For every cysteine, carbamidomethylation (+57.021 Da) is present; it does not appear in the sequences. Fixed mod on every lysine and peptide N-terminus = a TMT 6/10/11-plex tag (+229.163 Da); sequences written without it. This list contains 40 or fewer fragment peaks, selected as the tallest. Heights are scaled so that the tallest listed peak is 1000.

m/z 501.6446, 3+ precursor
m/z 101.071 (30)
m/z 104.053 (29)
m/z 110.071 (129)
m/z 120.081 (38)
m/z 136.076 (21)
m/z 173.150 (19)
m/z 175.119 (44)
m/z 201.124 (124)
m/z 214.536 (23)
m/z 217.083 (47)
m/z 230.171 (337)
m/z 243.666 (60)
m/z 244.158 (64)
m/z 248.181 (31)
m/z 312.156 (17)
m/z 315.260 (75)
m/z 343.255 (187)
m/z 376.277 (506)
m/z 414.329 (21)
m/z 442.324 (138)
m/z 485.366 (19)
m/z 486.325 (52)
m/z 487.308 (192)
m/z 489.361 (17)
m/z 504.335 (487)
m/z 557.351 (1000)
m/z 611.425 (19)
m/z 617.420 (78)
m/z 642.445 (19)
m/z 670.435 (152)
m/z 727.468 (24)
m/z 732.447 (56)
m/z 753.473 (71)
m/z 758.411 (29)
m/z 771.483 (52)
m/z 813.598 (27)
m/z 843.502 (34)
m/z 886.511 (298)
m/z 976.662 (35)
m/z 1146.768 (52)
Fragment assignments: 376.277 = y1 +K, 504.335 = y2 +Q, 617.420 = y3 +I, 732.447 = y4 +D, 343.255 = b1 +L, 442.324 = b2 +V, 557.351 = b3 +D, 670.435 = b4 +I, 771.483 = b5 +T, 886.511 = b6 +D, 486.325 = y2-H2O, 487.308 = y2-NH3, 244.158 = y2-NH3(2+), 753.473 = b5-H2O, 315.260 = a1, 414.329 = a2, 642.445 = a4, 217.083 = internal TD, 101.071 = imm. Q, 230.171 = tag ion
ID: LVDITDIQK
ID confidence: near certain, 99%
PTMs: only the fixed ones
Elemental formula: C62[13C]8H121N13[15N]2O20
Calculated mass: 1501.9121 Da
Bond coverage: 8 of 8
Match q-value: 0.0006
Protein's organism: Homo sapiens
Precursor neutral mass: 1501.912 Da

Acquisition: Taxon: Homo sapiens. Sample conditions: strain: iPSC line with NKX2-1 GFP and SFTPC tdTomato reporters; material: iPSC-derived alveolar epithelial type 2 cells; genotype: doxycycline-inducible KRAS G12D in AAVS1; extract: whole proteome; tmt mix: doxycycline vs vehicle. Protein cleavage by trypsin. Instrument used: Q Exactive HF-X. Fragment peaks have been charge-reduced to 1+ wherever their charge could be determined.